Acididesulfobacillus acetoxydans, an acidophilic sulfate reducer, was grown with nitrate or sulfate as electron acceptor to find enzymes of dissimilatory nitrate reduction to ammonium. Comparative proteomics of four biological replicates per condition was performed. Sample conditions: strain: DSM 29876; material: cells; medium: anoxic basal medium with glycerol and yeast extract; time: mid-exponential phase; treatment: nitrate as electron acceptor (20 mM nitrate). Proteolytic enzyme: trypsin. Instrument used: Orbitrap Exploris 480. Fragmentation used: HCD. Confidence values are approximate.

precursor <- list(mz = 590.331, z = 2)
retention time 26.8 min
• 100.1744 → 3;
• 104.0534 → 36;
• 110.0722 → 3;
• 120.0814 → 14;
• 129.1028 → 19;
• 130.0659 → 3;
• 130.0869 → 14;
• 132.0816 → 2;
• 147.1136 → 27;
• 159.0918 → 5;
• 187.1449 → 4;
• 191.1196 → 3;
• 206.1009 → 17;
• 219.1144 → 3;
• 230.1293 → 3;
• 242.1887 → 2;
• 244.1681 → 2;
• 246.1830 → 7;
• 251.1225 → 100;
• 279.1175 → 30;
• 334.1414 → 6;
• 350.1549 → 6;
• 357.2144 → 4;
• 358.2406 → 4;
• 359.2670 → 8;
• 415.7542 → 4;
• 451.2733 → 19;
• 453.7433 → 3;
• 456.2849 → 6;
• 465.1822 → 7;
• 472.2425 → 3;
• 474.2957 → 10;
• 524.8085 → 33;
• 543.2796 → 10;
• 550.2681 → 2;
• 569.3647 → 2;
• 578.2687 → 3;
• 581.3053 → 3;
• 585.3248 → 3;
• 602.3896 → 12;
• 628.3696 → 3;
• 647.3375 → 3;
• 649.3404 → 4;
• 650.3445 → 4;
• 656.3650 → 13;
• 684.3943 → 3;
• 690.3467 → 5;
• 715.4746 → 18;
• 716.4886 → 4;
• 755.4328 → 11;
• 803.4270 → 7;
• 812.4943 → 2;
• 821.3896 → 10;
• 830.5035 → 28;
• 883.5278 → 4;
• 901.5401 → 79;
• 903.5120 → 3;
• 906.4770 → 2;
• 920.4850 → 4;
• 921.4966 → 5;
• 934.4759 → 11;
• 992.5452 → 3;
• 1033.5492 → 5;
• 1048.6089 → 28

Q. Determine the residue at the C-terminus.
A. Residue: lysine (K).

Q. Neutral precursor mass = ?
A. Applying (m/z − 1.00728) × 2 yields 1178.647 Da.

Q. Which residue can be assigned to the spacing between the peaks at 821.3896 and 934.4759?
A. Observed difference: 113.0863. Matching residue: leucine or isoleucine (L/I). Residue mass: 113.0841.

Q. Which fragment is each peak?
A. imm(M) 104.0534, imm(F) 120.0814, y1-H2O 129.1028, y1-NH3 130.0869, y1 147.1136, int FA-CO 191.1196, int FA 219.1144, int LK 242.1887, y2 246.1830, a2 251.1225, b2 279.1175, int FAD 334.1414, b3 350.1549, int DLK 357.2144, y6 2+ 358.2406, y3 359.2670, y7 2+ 415.7542, y8 2+ 451.2733, y4-H2O 456.2849, b4 465.1822, int DLKD 472.2425, y4 474.2957, y9 2+ 524.8085, a5 550.2681, b5 578.2687, y5 602.3896, y6 715.4746, y7-H2O 812.4943, b7 821.3896, y7 830.5035, y8-H2O 883.5278, y8 901.5401, a8 906.4770, b8 934.4759, b9 1033.5492, y9 1048.6089

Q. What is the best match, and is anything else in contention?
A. MFADLKDIVK 99%

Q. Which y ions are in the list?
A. y1, y2, y3, y4, y5, y6, y7, y8 and y9.

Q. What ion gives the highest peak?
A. What appears at m/z 251.1225 is a2, namely the first 2 residues (MF), charge 1+, minus CO.

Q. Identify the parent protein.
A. PrkA serine protein kinase C-terminal domain (DEACI_1900, A0A8S0XBH5), residues 577 to 586.